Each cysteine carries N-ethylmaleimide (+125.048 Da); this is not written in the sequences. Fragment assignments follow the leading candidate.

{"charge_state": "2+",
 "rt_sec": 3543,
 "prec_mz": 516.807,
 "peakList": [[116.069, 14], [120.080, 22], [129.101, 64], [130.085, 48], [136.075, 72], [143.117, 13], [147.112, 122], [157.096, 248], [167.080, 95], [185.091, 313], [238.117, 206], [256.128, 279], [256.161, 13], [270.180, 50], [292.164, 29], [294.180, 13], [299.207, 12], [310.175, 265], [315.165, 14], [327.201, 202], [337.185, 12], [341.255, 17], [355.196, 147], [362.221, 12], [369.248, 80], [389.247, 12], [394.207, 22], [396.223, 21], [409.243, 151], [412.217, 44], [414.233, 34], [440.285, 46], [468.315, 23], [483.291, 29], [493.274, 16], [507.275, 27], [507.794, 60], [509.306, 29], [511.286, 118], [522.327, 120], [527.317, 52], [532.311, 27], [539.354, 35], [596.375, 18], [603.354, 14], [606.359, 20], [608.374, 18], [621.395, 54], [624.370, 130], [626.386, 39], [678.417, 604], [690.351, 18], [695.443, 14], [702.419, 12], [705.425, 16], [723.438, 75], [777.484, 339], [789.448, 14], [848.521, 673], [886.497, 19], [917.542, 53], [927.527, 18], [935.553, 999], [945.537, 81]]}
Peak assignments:
129.10 → y1-H2O
130.09 → y1-NH3
136.08 → Y immonium
147.11 → y1
157.10 → a2
167.08 → b2-H2O
185.09 → b2
238.12 → b3-H2O
256.13 → b3
270.18 → internal-GVI
292.16 → y2-H2O
310.18 → y2
315.17 → internal-SAVG
327.20 → a4
337.19 → b4-H2O
355.20 → b4
369.25 → internal-VGVI
389.25 → y7++
394.21 → b5-H2O
409.24 → y3
412.22 → b5
483.29 → a6
493.27 → b6-H2O
511.29 → b6
522.33 → y4
596.38 → a7
606.36 → b7-H2O
621.40 → y5
624.37 → b7
678.42 → y6
695.44 → a8
705.43 → b8-H2O
723.44 → b8
777.48 → y7
848.52 → y8
886.50 → b9
917.54 → y9-H2O
935.55 → y9
ID: PSAVGVIVYK 0.99
Formula: C49H81N11O13
Backbone bonds with an ion: 9 of 9
From protein: RHTO0S19e02322g1_1 (FGENESH: predicted gene_13.216, A0A061BL35)
Measured neutral mass: 1031.599 Da
Specificity: one end was not made by the enzyme

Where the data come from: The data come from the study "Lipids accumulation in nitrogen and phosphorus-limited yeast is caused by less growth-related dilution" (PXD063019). The study covers Yarrowia lipolytica and Rhodotorula toruloides. Sample conditions: strain: IFO0880; material: cells; method: label-free data-dependent acquisition, Orbitrap Fusion Lumos. Proteins were cut into peptides with trypsin. Fragmentation | HCD.